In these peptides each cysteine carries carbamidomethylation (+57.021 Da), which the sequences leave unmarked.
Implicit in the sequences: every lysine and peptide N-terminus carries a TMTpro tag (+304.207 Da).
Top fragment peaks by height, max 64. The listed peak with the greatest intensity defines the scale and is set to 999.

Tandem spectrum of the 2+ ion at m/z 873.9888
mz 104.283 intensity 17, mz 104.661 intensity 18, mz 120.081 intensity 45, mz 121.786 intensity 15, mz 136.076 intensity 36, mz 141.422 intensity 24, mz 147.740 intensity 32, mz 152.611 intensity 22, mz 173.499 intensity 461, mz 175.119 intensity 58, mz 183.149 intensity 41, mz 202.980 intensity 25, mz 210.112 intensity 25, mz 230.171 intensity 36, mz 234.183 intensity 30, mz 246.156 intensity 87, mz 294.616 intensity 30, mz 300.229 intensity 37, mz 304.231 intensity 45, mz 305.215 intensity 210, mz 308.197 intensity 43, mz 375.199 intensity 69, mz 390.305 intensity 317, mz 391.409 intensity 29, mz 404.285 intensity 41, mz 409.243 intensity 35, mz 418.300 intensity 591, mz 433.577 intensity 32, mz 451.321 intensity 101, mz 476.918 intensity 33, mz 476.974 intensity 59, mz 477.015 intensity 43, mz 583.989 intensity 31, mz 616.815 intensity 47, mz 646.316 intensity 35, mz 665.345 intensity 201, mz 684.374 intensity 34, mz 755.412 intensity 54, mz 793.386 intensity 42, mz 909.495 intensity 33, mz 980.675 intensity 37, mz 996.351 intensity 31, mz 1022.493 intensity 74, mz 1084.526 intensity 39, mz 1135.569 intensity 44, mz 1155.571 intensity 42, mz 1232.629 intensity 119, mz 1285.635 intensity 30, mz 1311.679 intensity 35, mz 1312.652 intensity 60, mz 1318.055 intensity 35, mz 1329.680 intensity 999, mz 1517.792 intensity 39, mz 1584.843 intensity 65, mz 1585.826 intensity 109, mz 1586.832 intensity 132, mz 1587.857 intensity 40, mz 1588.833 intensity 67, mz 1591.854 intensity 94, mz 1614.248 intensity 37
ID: LPPITQFAAEEAR
How sure: 99%
Modifications: only the fixed ones; Monoisotopic mass: 1745.9637 Da; Precursor error: -0.4 ppm; Matched intensity: 59%; Taxon: Mus musculus; Measured neutral mass: 1745.963 Da; Order taken from the database: T5-Q6, A8-E10
Peak assignments: 175.119 y1, 246.156 y2, 375.199 y3, 646.316 y6, 793.386 y7, 1022.493 y9, 1135.569 y10, 1232.629 y11, 616.815 y11^2, 1329.680 y12, 665.345 y12^2, 418.300 b1, 1311.679 y12-H2O, 1312.652 y12-NH3, 390.305 a1, 308.197 int(PPI), 409.243 int(PPIT), 684.374 int(PPITQF), 120.081 immonium F, 305.215 tag ion

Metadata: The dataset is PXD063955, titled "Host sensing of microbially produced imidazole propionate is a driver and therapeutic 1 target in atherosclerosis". Biological source: Mus musculus. The study tests whether the microbial metabolite imidazole propionate (ImP) drives atherosclerosis through the imidazoline-1 receptor in myeloid cells. Mouse bone marrow-derived macrophages and embryonic fibroblasts were treated in vitro with or without ImP (10 µM), with or without the receptor antagonist AGN192403, for 3 h, then analysed by proteomics and phosphoproteomics. Digestion enzyme: trypsin. The instrument in this experiment was Orbitrap Fusion; ions were fragmented by HCD.